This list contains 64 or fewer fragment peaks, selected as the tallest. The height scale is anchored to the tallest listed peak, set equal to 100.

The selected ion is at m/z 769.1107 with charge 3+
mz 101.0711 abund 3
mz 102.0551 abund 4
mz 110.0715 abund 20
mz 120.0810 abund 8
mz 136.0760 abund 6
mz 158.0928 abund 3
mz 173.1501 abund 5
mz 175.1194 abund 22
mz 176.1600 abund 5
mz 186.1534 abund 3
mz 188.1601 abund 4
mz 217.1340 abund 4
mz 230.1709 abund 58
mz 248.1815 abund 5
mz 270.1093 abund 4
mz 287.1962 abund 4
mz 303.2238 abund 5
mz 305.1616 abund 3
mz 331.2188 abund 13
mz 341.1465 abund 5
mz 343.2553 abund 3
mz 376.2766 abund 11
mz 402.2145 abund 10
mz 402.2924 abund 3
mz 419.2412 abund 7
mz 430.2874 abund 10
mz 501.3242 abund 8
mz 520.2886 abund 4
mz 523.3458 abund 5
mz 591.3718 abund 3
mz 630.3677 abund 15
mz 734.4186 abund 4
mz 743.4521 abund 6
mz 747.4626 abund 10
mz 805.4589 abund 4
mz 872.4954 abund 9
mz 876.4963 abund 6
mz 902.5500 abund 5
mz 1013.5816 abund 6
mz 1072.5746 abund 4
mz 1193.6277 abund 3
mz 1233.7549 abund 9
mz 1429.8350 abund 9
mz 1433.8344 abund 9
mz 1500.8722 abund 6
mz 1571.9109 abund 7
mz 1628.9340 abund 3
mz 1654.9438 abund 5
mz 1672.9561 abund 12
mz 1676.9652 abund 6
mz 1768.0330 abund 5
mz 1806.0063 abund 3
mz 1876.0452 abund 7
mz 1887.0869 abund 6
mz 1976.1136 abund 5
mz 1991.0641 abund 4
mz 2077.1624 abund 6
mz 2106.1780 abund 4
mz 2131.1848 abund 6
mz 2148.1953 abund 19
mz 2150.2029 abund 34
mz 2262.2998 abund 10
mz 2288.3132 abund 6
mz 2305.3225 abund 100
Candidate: (tmt)-TVAELEAEK(tmt)AATITPFR (firm)
Modifications: a TMT 6/10/11-plex tag on the N-terminus and a TMT 6/10/11-plex tag on K9 | Elemental formula: C98[13C]8H175N23[15N]2O31 | Calculated monoisotopic mass: 2304.3095 Da | Mass error: +0.3 ppm | Measured neutral mass: 2304.310 Da
Marked peaks: 175.1194 [y1], 419.2412 [y3], 520.2886 [y4], 734.4186 [y6], 805.4589 [y7], 876.4963 [y8], 1233.7549 [y9], 1433.8344 [y11], 1876.0452 [y15], 331.2188 [b1], 430.2874 [b2], 501.3242 [b3], 630.3677 [b4], 743.4521 [b5], 872.4954 [b6], 1072.5746 [b8], 1429.8350 [b9], 1500.8722 [b10], 1571.9109 [b11], 1672.9561 [b12], 1887.0869 [b14], 158.0928 [y1-17], 305.1616 [y2-17], 402.2145 [y3-17], 1654.9438 [b12-18], 1768.0330 [b13-18], 303.2238 [a1], 402.2924 [a2], 2305.3225 [p], 102.0551 [immonium E], 120.0810 [immonium F], 230.1709 [whole tag]

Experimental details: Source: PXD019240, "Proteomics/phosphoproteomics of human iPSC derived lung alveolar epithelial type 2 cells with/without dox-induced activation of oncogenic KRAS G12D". The material is from Homo sapiens. Conditions of this sample: strain: iPSC line with NKX2-1 GFP and SFTPC tdTomato reporters; material: iPSC-derived alveolar epithelial type 2 cells; genotype: doxycycline-inducible KRAS G12D in AAVS1; extract: whole proteome; tmt mix: doxycycline vs vehicle. Proteolysis: trypsin. The spectra were recorded on Q Exactive HF-X. Multiply charged fragments may be listed at their singly charged m/z, since the data were charge-deconvoluted.